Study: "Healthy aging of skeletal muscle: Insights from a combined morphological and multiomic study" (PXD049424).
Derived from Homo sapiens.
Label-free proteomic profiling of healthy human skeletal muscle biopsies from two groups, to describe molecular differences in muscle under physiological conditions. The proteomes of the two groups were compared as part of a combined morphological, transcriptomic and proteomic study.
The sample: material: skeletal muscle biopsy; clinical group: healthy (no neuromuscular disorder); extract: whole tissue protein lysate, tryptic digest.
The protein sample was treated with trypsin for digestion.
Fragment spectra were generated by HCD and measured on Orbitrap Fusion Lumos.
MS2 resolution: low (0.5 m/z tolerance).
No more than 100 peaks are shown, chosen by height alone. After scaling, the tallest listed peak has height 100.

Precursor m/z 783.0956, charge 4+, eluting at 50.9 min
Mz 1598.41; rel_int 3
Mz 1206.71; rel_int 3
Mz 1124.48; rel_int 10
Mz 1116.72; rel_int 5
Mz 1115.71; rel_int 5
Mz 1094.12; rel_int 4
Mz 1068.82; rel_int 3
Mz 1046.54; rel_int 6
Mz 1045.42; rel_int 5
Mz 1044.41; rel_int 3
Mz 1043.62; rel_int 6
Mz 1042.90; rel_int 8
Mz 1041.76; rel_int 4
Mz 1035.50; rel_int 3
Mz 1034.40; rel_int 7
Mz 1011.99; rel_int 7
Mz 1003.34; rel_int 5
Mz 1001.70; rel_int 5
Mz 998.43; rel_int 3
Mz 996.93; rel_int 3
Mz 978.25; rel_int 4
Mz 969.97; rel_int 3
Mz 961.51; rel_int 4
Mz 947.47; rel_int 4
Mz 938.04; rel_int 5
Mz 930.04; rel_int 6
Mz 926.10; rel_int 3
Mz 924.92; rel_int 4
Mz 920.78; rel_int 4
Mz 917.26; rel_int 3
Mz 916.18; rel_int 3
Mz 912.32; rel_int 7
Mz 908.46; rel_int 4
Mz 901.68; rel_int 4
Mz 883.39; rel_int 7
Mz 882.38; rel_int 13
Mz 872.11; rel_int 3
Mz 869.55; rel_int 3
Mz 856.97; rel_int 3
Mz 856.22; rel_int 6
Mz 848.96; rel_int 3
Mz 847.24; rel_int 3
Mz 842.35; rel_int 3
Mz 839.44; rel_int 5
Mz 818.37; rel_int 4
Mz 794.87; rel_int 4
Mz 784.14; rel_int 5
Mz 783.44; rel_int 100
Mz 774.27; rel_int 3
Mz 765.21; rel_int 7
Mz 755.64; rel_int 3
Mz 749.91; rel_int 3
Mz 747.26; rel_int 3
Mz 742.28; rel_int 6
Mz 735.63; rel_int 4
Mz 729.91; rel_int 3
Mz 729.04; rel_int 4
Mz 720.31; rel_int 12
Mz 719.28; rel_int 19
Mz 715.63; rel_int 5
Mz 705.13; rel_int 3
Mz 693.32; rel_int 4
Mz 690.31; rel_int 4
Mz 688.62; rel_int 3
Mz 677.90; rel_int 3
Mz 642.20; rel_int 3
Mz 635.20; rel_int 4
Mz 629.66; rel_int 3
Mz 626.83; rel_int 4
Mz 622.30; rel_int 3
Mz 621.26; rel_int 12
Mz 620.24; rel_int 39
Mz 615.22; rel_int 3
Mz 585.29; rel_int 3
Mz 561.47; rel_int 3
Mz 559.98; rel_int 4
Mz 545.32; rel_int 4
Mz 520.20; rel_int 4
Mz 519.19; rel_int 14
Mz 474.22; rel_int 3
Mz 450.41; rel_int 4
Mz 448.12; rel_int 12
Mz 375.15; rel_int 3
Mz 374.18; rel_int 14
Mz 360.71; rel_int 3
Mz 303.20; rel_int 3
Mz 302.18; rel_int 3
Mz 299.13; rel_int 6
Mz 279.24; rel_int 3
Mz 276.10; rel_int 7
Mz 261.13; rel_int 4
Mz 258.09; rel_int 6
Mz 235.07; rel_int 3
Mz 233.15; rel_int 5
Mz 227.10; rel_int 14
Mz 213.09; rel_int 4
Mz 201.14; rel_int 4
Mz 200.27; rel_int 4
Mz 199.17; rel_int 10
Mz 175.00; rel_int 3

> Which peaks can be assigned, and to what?
258.09 y2-H2O, 261.13 a3, 276.10 y2, 374.18 y3-NH3, 375.15 y3-NH3 isotope, 448.12 y4, 519.19 y5, 520.20 y5 isotope, 620.24 y6, 621.26 y6 isotope, 719.28 y7, 720.31 y7 isotope, 818.37 b7, 882.38 y8, 883.39 y8 isotope, 978.25 b17²⁺, 1045.42 y9, 1124.48 b19²⁺

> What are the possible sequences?
* GCQRILFINNCQM(+15.99)TDDSEYYVTAGDEK: firm, 99%

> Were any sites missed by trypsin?
1, on the C-terminal side of R4.

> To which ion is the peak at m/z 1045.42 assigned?
Assignment for m/z 1045.42: y9, i.e. the last 9 residues (YYVTAGDEK), charge 1+.

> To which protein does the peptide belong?
Myosin-binding protein C, slow-type (MYBPC1, Q00872), residues 304 to 330.

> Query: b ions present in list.
b7, b17 and b19.